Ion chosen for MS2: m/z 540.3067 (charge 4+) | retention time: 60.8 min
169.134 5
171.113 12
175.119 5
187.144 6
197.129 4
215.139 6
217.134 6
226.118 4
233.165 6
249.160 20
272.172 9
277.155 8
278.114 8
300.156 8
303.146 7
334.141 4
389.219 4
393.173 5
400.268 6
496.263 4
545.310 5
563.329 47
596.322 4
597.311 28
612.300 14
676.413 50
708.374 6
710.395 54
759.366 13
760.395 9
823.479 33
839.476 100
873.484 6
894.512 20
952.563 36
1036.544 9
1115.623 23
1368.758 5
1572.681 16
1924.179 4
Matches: {"GLITNKYGPVYLYLYRPK": "90%"}
Chemical formula: C105H160N24O25
Precursor mass error: -0.4 ppm
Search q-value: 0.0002
Source protein: DUF3800 domain-containing protein (G4LX23)
Organism: Schistosoma mansoni
Residues the ladder does not order: G1-L2, I3-Y7, G8-V10, R16-K18
Peak annotations: {"int(PV-CO)": 169.134, "b2": 171.113, "int(IT-CO)": 187.144, "int(PV)": 197.129, "int(IT)": 215.139, "int(YL-CO)": 249.160, "int(YL)": 277.155, "y3": 400.268, "y4": 563.329, "int(YLYR)": 596.322, "y5": 676.413, "y6": 839.476, "y7": 952.563, "y8": 1115.623, "y11": 1368.758}
Probably co-isolated: GGYFGELALLTSHPR [z=3] - y1 175.119, y2 272.172, b3 278.114, y4 496.263, y5 597.311, y6 710.395, y7 823.479, y8 894.512

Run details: Taxon: Schistosoma mansoni. Experimental condition: material: esophageal fragment; time: adult, 45 days after mouse infection. enzyme=trypsin.